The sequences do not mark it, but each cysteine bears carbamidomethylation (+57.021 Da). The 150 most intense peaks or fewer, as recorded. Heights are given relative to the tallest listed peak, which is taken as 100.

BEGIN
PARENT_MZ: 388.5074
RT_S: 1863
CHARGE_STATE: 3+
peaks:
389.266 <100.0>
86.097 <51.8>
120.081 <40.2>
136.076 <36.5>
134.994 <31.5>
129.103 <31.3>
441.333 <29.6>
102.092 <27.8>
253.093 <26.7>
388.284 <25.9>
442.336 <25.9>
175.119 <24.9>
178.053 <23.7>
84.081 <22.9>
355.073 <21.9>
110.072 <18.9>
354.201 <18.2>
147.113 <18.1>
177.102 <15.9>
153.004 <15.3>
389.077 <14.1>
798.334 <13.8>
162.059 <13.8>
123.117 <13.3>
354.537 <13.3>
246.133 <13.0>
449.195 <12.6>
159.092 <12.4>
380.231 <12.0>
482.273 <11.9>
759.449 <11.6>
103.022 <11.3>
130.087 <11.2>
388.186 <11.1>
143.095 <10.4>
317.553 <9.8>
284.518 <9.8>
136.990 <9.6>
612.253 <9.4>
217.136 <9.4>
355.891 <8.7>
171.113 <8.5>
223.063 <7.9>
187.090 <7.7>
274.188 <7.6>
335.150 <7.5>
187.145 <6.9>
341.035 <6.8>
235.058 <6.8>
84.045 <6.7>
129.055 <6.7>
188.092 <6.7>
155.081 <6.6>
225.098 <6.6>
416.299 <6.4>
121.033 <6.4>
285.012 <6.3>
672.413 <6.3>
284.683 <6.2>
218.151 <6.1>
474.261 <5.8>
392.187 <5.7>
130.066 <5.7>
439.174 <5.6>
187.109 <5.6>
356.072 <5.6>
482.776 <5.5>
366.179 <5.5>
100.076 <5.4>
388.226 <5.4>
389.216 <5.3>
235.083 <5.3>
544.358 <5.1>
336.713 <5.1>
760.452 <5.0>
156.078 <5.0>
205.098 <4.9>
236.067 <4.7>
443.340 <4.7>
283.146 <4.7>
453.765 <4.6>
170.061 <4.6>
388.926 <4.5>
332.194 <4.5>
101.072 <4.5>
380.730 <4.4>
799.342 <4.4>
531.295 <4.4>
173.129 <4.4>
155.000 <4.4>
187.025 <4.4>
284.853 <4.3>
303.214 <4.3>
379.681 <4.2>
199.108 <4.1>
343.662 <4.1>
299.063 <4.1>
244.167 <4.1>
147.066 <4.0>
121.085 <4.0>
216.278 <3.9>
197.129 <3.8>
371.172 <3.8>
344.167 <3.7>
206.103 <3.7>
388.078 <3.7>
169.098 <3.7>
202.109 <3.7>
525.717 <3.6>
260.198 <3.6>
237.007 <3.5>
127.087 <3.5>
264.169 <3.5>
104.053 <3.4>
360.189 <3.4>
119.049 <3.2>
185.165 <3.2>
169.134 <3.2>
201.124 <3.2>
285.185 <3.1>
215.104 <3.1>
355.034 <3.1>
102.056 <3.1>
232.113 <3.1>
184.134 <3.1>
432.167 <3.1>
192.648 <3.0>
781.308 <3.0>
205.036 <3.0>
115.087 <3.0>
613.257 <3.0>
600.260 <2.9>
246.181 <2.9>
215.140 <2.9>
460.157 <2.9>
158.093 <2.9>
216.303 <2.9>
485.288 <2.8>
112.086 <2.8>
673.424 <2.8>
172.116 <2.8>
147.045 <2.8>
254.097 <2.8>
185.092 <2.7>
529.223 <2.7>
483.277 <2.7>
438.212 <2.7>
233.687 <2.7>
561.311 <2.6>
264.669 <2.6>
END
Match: LDHWYNCR
Match probability: 0.99
Formula: C51H70N16O14S
Calculated monoisotopic mass: 1162.4978 Da
Precursor error: +2.2 ppm
Backbone bonds with an ion: 6 of 7
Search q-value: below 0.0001
Protein match: Uncharacterized protein (Esi_0006_0221, D8LQP1)
Location: 246-253
Taxon: Ectocarpus siliculosus
Observed mass: 1162.500 Da
Residues the ladder does not order: D2-H3
Peak annotations: immonium L/I at 86.097 | immonium H at 110.072 | immonium R-17 at 112.086 | immonium Y at 136.076 | y1-17 at 158.093 | immonium W at 159.092 | y1 at 175.119 | a2 at 201.124 | y3^2+ at 225.098 | y2 at 335.150 | b3 at 366.179 | y3-17 at 432.167 | int DHW at 439.174 | y3 at 449.195 | y7^2+ at 525.717 | y4 at 612.253 | y4 isotope at 613.257 | y5-17 at 781.308 | y5 at 798.334 | y5 isotope at 799.342

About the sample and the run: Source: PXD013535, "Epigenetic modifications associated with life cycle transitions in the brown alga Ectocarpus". Biological source: Ectocarpus siliculosus. Enzyme: trypsin. Instrument used: Q Exactive HF-X. Fragmentation used: HCD.